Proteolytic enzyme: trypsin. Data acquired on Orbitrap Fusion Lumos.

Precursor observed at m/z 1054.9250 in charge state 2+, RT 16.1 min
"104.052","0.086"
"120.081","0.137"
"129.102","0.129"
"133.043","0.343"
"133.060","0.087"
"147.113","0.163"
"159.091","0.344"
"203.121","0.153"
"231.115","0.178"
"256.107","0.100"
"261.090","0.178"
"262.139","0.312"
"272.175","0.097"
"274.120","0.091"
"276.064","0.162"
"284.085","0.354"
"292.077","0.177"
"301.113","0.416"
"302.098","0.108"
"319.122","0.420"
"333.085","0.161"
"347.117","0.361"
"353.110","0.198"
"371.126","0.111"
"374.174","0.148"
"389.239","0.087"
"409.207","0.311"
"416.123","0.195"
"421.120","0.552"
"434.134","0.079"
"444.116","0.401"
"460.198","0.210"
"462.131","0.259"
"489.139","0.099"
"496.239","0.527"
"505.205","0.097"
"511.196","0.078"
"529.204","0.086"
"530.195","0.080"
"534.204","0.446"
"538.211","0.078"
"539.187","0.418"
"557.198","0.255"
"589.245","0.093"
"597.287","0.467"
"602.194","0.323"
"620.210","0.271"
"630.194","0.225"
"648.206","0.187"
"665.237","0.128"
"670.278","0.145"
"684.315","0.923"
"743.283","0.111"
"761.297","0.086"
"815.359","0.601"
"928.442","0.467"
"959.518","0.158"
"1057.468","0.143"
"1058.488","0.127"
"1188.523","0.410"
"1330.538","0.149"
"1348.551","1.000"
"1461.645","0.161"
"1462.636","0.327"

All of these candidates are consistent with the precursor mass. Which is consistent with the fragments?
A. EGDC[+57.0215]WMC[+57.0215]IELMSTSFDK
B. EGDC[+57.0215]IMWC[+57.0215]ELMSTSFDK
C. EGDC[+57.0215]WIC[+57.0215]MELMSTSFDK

Answer C: EGDC[+57.0215]WIC[+57.0215]MELMSTSFDK.

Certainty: 0.99
Labelled peaks:
imm M 104.05
imm F 120.08
y1-18 129.10
imm C(cam) 133.04
y1 147.11
imm W 159.09
int. ME 261.09
y2 262.14
int. IC[+57.0215] 274.12
int. DC[+57.0215] 276.06
b3-18 284.09
int. C[+57.0215]M 292.08
b3 302.10
int. C[+57.0215]W-28 319.12
int. GDC[+57.0215] 333.09
int. C[+57.0215]W 347.12
int. MEL 374.17
y3 409.21
int. C[+57.0215]ME 421.12
a4 434.13
b4-18 444.12
int. C[+57.0215]WI 460.20
b4 462.13
y4 496.24
int. IC[+57.0215]ME 534.20
y5 597.29
a5 620.21
b5-18 630.19
b5 648.21
y6 684.32
b6-18 743.28
b6 761.30
y7 815.36
y8 928.44
y10 1188.52
y11-18 1330.54
y11 1348.55
y12 1461.65